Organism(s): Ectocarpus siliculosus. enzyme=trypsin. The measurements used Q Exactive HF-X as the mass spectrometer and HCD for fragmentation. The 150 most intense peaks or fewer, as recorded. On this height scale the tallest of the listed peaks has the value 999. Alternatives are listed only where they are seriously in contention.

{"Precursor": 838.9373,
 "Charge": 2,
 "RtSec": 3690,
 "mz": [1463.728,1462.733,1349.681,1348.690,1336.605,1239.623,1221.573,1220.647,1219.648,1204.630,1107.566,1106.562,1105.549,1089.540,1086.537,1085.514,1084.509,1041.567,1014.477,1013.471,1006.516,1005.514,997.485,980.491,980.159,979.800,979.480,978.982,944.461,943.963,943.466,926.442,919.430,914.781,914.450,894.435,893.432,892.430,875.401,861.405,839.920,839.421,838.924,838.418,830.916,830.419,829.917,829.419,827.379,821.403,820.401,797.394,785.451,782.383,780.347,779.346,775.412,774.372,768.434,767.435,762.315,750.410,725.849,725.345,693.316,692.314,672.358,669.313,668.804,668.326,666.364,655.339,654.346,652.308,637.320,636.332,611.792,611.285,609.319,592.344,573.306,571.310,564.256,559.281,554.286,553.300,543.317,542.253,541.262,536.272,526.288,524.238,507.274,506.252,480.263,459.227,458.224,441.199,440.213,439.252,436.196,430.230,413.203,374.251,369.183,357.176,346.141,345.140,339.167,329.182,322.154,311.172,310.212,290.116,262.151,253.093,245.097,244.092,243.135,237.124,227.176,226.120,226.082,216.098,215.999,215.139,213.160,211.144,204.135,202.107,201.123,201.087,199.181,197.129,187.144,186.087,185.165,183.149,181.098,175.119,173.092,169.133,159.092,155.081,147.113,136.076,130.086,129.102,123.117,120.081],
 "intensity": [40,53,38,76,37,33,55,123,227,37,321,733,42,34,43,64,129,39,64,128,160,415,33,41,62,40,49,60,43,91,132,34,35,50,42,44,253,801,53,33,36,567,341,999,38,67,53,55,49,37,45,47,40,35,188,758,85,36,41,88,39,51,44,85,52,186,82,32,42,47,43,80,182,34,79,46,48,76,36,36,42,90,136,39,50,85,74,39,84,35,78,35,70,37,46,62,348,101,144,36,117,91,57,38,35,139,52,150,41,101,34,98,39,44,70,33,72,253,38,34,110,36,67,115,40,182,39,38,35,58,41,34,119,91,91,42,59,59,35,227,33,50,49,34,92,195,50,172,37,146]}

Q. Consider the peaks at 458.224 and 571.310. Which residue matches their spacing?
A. Here the gap is 113.086, a match for leucine or isoleucine (L/I) with its residue mass of 113.084.

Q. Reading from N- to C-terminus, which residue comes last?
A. Residue: arginine (R).

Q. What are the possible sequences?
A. LTNELTILSQQC[+71.0371]SR
Estimated confidence: 90%
Other candidates: -

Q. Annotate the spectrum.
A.
175.119	y1+
187.144	a2+
197.129	b2-H2O+
199.181	internal IL-CO
201.123	internal LS
215.139	b2+
216.098	internal TN
226.082	internal NE-H2O
227.176	internal IL
243.135	internal EL
244.092	internal NE
245.097	internal NE M+1
262.151	y2+
311.172	b3-H2O+
329.182	b3+
339.167	internal NEL-H2O
345.140	internal TNE
346.141	internal TNE M+1
357.176	internal NEL
430.230	a4+
436.196	y3+
440.213	b4-H2O+
441.199	b4-NH3+
458.224	b4+
459.227	b4+ M+1
543.317	a5+
553.300	b5-H2O+
554.286	b5-NH3+
564.256	y4+
571.310	b5+
654.346	b6-H2O+
672.358	b6+
692.314	y5+
693.316	y5+ M+1
762.315	y6-NH3+
767.435	b7-H2O+
768.434	b7-H2O+ M+1
779.346	y6+
780.347	y6+ M+1
830.419	precursor-NH3++
830.916	precursor-NH3++ M+1
875.401	y7-NH3+
892.430	y7+
893.432	y7+ M+1
894.435	y7+ M+2
1005.514	y8+
1006.516	y8+ M+1
1089.540	y9-NH3+
1106.562	y9+
1107.566	y9+ M+1
1219.648	y10+
1220.647	y10+ M+1
1348.690	y11+
1462.733	y12+
1463.728	y12+ M+1

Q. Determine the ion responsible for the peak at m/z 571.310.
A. m/z 571.310 represents b5+, namely the first 5 residues (LTNEL), charge 1+.

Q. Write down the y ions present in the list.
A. y1, y2, y3, y4, y5, y6, y7, y8, y9, y10, y11 and y12.